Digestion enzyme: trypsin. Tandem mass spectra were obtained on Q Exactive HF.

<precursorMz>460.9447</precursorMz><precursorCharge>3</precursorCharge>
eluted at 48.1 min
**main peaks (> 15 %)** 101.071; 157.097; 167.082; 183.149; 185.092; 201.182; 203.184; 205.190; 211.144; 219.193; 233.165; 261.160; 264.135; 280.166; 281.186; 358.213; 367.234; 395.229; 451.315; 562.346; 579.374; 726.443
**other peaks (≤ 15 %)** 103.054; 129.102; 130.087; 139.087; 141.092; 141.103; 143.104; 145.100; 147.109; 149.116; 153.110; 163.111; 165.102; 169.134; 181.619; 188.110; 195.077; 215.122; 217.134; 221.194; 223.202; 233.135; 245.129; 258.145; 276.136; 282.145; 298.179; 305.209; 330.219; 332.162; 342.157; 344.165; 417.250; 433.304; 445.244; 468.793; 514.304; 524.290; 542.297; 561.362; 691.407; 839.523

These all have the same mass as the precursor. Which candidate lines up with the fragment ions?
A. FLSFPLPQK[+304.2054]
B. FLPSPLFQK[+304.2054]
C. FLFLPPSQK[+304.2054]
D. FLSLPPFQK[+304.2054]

B, that is, FLPSPLFQK[+304.2054]. Series b and y, matched ions: 3 for A, 9 for B, 3 for C and 4 for D.

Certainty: 99%
Explained peaks: 101.071 [imm Q] | 233.165 [a2] | 261.160 [b2] | 264.135 [PSP-H2O internal] | 282.145 [PSP internal] | 330.219 [a3] | 358.213 [b3] | 395.229 [LPSP internal] | 417.250 [a4] | 433.304 [y1-H2O] | 445.244 [b4] | 451.315 [y1] | 468.793 [y5++] | 514.304 [a5] | 524.290 [b5-H2O] | 542.297 [b5] | 561.362 [y2-H2O] | 562.346 [y2-NH3] | 579.374 [y2] | 726.443 [y3] | 839.523 [y4]